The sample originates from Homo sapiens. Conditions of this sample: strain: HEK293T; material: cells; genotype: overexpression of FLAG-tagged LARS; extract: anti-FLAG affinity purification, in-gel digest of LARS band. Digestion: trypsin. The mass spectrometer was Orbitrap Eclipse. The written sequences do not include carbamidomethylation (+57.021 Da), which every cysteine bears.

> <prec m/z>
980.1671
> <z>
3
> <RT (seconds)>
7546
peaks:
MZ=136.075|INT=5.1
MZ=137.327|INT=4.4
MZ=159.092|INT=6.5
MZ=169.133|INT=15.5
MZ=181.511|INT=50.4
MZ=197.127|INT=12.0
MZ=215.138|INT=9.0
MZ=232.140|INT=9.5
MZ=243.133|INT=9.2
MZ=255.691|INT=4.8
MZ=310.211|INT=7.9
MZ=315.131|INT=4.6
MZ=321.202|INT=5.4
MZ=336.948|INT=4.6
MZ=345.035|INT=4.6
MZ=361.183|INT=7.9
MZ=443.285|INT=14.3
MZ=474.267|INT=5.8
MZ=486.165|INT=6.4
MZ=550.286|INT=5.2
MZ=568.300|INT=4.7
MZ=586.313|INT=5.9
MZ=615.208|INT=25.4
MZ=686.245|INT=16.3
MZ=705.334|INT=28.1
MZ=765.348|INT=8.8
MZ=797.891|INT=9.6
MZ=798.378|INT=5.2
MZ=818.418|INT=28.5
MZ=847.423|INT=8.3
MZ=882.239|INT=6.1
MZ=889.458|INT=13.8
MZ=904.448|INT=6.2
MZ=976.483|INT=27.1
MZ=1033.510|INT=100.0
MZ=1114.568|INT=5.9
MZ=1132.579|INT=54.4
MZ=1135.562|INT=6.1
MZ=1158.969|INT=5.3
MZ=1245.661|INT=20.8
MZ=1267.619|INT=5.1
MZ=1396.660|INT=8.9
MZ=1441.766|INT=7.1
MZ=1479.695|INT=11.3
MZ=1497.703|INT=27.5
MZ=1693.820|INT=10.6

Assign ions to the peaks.
136.075 (imm(Y)), 169.133 (int. PV-28), 197.127 (int. PV), 215.138 (a2), 232.140 (y2), 243.133 (b2), 310.211 (int. PVI), 361.183 (y3), 474.267 (y4), 568.300 (b5-18), 586.313 (b5), 705.334 (y6), 797.891 (b14(2+)), 818.418 (y7), 847.423 (b15(2+)), 889.458 (y8), 976.483 (y9), 1033.510 (y10), 1114.568 (y11-18), 1132.579 (y11), 1245.661 (y12), 1267.619 (b11), 1396.660 (b12), 1441.766 (y14), 1479.695 (b13-18), 1497.703 (b13), 1693.820 (b15)

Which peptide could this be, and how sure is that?
ELLTEFGYKGEETPVIVGSALCALEGR, probability 99%

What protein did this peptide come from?
Elongation factor Tu, mitochondrial (TUFM, P49411), residues 204 to 230.

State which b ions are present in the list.
b2, b5, b11, b12, b13, b14 and b15.

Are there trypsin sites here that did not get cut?
The enzyme failed to cut after K9, giving a count of 1.